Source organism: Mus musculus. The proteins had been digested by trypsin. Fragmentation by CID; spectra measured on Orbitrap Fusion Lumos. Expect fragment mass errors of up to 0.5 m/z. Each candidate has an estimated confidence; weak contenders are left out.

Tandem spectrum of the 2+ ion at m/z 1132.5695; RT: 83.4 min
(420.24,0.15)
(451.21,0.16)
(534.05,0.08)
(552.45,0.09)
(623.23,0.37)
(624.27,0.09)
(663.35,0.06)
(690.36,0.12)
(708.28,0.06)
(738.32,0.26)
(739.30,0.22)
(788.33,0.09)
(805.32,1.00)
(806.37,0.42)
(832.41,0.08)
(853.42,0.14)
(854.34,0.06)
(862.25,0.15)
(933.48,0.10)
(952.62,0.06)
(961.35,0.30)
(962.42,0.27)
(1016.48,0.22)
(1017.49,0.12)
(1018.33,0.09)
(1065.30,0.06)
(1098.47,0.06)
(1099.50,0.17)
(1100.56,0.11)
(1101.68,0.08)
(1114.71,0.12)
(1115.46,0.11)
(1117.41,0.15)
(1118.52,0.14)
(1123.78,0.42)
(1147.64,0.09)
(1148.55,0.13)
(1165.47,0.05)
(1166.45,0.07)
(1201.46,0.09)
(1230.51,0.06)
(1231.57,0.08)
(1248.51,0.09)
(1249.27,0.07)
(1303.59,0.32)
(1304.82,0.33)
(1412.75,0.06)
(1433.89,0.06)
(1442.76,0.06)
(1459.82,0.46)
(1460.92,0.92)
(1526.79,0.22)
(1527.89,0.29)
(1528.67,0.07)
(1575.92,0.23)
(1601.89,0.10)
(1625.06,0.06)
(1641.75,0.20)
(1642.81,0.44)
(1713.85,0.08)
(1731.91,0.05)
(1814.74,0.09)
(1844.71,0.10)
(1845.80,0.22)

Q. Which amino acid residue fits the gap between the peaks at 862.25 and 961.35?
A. The residue mass of valine (V) is 99.07, which matches the gap of 99.10.

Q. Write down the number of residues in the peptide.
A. Length: 15 residues.

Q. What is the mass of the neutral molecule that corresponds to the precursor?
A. M = (m/z − 1.00728) × 2 = 2263.124 Da.

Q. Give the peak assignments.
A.
m/z 451.21: y1
m/z 552.45: y2
m/z 623.23: y3
m/z 738.32: y4
m/z 853.42: y5
m/z 1016.48: y6
m/z 1117.41: y7
m/z 1303.59: y8
m/z 1459.82: y10
m/z 1844.71: y14
m/z 420.24: b1
m/z 690.36: b4
m/z 805.32: b5
m/z 862.25: b6
m/z 961.35: b7
m/z 1147.64: b8
m/z 1248.51: b9
m/z 1526.79: b11
m/z 1641.75: b12
m/z 1099.50: y7-H2O
m/z 1442.76: y10-NH3
m/z 1713.85: y13-NH3
m/z 788.33: b5-NH3
m/z 1230.51: b9-H2O
m/z 1231.57: b9-NH3
m/z 933.48: a7
m/z 1123.78: precursor-H2O^2
m/z 624.27: y3 M+1
m/z 806.37: b5 M+1
m/z 854.34: y5 M+1
m/z 1017.49: y6 M+1
m/z 1100.56: y7-H2O M+1

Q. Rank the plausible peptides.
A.
1) (tmtpro)-DNGVDGVWTYDDATK(tmtpro) (99%)

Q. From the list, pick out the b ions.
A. b1, b4, b5, b6, b7, b8, b9, b11 and b12.